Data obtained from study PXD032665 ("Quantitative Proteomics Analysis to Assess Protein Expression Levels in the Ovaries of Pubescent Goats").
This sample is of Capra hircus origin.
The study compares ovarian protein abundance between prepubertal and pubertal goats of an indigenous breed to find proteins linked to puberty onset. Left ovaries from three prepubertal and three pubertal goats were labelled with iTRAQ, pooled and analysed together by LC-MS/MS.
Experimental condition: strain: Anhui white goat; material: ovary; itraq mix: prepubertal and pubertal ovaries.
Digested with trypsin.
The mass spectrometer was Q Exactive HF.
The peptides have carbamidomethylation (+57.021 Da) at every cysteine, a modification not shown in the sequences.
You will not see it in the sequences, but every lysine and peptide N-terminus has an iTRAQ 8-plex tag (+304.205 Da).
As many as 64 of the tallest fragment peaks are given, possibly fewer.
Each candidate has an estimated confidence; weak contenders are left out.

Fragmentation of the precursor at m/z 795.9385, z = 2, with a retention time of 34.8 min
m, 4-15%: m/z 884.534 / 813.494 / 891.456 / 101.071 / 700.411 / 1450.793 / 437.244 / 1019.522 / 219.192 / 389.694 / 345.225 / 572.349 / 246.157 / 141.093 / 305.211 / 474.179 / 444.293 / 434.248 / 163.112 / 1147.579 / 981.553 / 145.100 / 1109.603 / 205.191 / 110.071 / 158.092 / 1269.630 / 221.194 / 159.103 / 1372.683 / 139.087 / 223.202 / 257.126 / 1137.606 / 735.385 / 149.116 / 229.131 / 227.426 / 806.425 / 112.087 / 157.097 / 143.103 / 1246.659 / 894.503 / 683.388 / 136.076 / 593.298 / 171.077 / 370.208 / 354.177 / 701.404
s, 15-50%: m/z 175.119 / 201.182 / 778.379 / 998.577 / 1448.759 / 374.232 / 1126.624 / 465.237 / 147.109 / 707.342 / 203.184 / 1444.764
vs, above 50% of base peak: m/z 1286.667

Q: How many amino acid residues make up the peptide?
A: The peptide is 11 residues long.

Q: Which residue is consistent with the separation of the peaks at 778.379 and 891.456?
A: The gap equals 113.077 and corresponds to leucine or isoleucine (L/I), which has a residue mass of 113.084.

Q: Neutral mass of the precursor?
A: 1589.862 Da, which is the difference m/z − 1.00728 multiplied by 2.

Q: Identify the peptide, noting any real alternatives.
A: CQNALQQVVAR
Match confidence: 0.99

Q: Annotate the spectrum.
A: 101.07 (imm Q) | 112.09 (imm R-NH3) | 158.09 (y1-NH3) | 175.12 (y1) | 229.13 (y2-NH3) | 246.16 (y2) | 257.13 (QQ internal) | 305.21 (cleaved tag) | 345.23 (y3) | 370.21 (LQQ internal) | 434.25 (y8-NH3++) | 437.24 (a1) | 444.29 (y4) | 465.24 (b1) | 572.35 (y5) | 593.30 (b2) | 683.39 (y6-NH3) | 700.41 (y6) | 707.34 (b3) | 778.38 (b4) | 813.49 (y7) | 884.53 (y8) | 891.46 (b5) | 981.55 (y9-NH3) | 998.58 (y9) | 1019.52 (b6) | 1109.60 (y10-NH3) | 1126.62 (y10) | 1147.58 (b7) | 1246.66 (b8)